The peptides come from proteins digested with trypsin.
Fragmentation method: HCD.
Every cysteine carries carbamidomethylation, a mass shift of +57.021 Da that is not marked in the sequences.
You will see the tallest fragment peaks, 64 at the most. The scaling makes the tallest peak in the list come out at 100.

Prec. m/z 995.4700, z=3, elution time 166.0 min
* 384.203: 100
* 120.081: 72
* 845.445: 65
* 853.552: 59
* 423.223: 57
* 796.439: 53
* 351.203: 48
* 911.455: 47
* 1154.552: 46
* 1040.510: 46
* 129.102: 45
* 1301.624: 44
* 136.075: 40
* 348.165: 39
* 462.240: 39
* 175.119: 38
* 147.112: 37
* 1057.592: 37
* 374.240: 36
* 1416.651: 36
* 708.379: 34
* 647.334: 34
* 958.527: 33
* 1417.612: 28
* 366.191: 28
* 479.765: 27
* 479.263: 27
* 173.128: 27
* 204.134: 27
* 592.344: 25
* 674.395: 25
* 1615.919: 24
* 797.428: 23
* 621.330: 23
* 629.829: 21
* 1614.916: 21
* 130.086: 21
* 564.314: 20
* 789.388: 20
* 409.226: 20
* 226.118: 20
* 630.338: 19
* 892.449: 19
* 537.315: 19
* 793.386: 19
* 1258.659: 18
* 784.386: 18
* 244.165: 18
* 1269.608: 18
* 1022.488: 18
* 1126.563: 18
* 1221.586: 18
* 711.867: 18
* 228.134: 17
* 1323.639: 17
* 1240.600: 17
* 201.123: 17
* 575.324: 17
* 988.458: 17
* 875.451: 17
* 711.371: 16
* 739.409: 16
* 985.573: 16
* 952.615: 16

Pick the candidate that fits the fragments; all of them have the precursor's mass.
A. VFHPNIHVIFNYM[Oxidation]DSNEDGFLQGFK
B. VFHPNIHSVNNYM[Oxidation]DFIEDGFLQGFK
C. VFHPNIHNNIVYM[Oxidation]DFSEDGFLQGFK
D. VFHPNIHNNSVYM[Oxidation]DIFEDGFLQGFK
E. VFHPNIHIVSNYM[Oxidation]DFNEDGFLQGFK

E, which is VFHPNIHIVSNYM[Oxidation]DFNEDGFLQGFK.

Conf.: high
Annotation: y1 147.112; y3 351.203; y4 479.263; y5 592.344; y6 739.409; y7 796.439; y8 911.455; y9 1040.510; y10 1154.552; y11 1301.624; y12 1416.651; b3 384.203; b6 708.379; b7 845.445; b7 2+ 423.223; b8 958.527; b8 2+ 479.765; b9 1057.592; b11 1258.659; b11 2+ 629.829; b12 2+ 711.371; y1-H2O 129.102; y1-NH3 130.086; y4-NH3 462.240; y5-NH3 575.324; y9-H2O 1022.488; b3-H2O 366.191; b10-NH3 2+ 564.314; b11-NH3 2+ 621.330; internal NI 228.134; internal PNIHIV 674.395; immonium F 120.081; immonium Y 136.075; b12 2+ isotope 711.867